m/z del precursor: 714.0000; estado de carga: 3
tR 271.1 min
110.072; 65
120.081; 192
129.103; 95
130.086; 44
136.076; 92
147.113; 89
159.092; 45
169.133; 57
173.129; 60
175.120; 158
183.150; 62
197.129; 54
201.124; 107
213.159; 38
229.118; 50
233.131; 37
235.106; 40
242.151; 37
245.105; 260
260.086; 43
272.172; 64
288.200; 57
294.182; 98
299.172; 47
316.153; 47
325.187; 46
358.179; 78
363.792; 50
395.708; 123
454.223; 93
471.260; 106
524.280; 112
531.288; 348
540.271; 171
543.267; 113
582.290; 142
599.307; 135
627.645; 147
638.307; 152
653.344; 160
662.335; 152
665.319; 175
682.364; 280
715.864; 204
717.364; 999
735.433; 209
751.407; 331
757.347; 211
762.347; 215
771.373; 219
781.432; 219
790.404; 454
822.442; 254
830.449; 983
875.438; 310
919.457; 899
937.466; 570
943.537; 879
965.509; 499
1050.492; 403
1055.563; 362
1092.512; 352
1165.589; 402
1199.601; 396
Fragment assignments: imm H at 110.072, y1-H2O at 129.103, y1-NH3 at 130.086, imm Y at 136.076, y1 at 147.113, b3 at 260.086, y6²⁺ at 395.708, y4 at 540.271, y9²⁺ at 582.290, y5 at 653.344, y6 at 790.404, y7 at 919.457, y8 at 1050.492
Top hit: SGDPM[+15.9949]ILSC[+57.0215]LMEHLYTEK (90%)
Monoisotopic mass: 2138.9686 Da; Intensity explained: 20%
Likely co-fragmented peptide: TSTVDLPIENQLLWQIDR, charge 3, m/z 714.38; its peaks: y1 at 175.120, y4 at 531.288, y5 at 717.364, y6 at 830.449, y7 at 943.537

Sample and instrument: The study covers Homo sapiens and Toxoplasma gondii RH. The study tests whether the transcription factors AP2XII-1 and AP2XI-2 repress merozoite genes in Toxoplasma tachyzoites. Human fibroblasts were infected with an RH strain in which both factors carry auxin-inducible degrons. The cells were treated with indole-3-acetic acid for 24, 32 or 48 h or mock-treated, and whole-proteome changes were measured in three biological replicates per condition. Experimental condition: strain: RH AP2XII-1 mAID / AP2XI-2 mAID; material: infected human foreskin fibroblast cells; genotype: AP2XII-1 and AP2XI-2 conditional double knockdown (auxin-inducible degron); treatment: indole-3-acetic acid (AP2 depletion); time: 48 h; medium: DMEM with 10% fetal bovine serum. Digestion was done with trypsin. What were the spectra measured on? Q Exactive HF.